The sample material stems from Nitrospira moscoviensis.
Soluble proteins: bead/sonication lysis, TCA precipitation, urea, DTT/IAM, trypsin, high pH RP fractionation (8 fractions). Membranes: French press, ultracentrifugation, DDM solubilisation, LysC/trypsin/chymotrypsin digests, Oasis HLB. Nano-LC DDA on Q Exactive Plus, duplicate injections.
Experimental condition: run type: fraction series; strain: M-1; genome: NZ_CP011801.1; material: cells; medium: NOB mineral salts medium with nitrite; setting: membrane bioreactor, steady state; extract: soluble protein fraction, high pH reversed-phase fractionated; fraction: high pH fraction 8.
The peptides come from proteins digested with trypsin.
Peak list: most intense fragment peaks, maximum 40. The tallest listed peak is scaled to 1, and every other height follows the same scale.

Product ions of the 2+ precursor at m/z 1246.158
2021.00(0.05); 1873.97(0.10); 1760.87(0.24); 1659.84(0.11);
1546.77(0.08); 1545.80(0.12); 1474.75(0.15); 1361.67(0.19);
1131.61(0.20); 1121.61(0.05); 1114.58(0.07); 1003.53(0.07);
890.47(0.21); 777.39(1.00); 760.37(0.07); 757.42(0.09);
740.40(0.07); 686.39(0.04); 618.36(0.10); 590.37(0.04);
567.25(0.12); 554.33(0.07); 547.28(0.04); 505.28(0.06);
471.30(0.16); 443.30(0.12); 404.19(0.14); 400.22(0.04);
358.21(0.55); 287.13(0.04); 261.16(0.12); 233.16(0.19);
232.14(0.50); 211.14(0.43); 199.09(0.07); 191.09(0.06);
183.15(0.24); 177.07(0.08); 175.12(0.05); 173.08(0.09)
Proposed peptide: FIPLFITNAIDDQLLPLYGDGR 0.99
Mods: none
Theoretical neutral mass: 2490.3159 Da
Intensity explained: 86%
Cleavages seen: 16 of 21
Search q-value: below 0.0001
Protein's organism: Nitrospira moscoviensis
Neutral mass: 2490.301 Da
Order not fixed by the main ion series: F1-I2, Q13-L14, P16-L17, G19-D20
Annotation:
175.12: y1
183.15: internal IP-28
211.14: internal IP
232.14: y2
233.16: a2
261.16: b2
287.13: internal TNA
358.21: b3
400.22: internal ITNA
404.19: y4
443.30: a4
471.30: b4
567.25: y5
590.37: a5
618.36: b5
686.39: internal PLFITN
760.37: y7-17
777.39: y7
890.47: y8
1114.58: y10-17
1131.61: y10
1361.67: y12
1474.75: y13
1545.80: y14
1659.84: y15
1760.87: y16
1873.97: y17